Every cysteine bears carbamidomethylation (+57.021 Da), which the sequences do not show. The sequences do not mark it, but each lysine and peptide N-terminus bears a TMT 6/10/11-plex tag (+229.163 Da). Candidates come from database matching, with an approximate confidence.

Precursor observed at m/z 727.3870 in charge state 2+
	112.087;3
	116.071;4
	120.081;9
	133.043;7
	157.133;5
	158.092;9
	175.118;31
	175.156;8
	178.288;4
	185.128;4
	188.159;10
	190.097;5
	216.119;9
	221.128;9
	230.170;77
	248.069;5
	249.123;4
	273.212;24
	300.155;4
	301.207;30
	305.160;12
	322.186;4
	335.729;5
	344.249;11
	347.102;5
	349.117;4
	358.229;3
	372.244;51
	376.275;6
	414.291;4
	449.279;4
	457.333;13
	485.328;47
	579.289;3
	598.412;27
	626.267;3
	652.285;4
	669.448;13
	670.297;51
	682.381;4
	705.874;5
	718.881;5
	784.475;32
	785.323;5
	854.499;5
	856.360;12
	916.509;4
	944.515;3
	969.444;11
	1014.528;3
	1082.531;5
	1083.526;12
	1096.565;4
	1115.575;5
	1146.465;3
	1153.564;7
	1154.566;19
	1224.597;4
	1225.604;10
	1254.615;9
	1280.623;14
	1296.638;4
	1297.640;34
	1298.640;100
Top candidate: AAIIADCSTFR
Confidence in the match: 0.99
Modified residues: only the fixed ones; Chemical formula: C60[13C]4H105N16[15N]O19S; Calculated mass: 1452.7598 Da; Precursor mass error: -0.2 ppm; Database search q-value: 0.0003; From protein: Eukaryotic translation initiation factor 4 gamma 3 (Eif4g3, Q80XI3); Organism: Mus musculus; Precursor neutral mass: 1452.759 Da; Residues whose order the peaks leave open: C7-T9
Explained peaks:
immonium R-NH3: 112.09
immonium F: 120.08
immonium C(cam): 133.04
int AI-CO: 157.13
y1-NH3: 158.09
y1: 175.12
int AI: 185.13
int TF-CO: 221.13
tag ion: 230.17
int CS: 248.07
int TF: 249.12
a1: 273.21
int IAD: 300.16
b1: 301.21
y2-NH3: 305.16
y2: 322.19
a2: 344.25
int ADC: 347.10
int CST: 349.12
b2: 372.24
a3: 457.33
b3: 485.33
b4: 598.41
y5-H2O: 652.29
b5: 669.45
y5: 670.30
b6: 784.48
y6: 785.32
y7: 856.36
y8: 969.44
y9: 1082.53
y10: 1153.56

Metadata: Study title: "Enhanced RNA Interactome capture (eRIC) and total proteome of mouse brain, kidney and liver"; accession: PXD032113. The sample derives from Mus musculus. Ex vivo enhanced RNA interactome capture (eRIC) was used to define the RNA-bound proteomes of mouse brain, kidney and liver, comparing UV-crosslinked organ cryosections with non-crosslinked controls and with the total proteome input. Experimental condition: strain: C57BL/6J; genotype: wild type. Digestion protease: trypsin. Run on Orbitrap Fusion Lumos.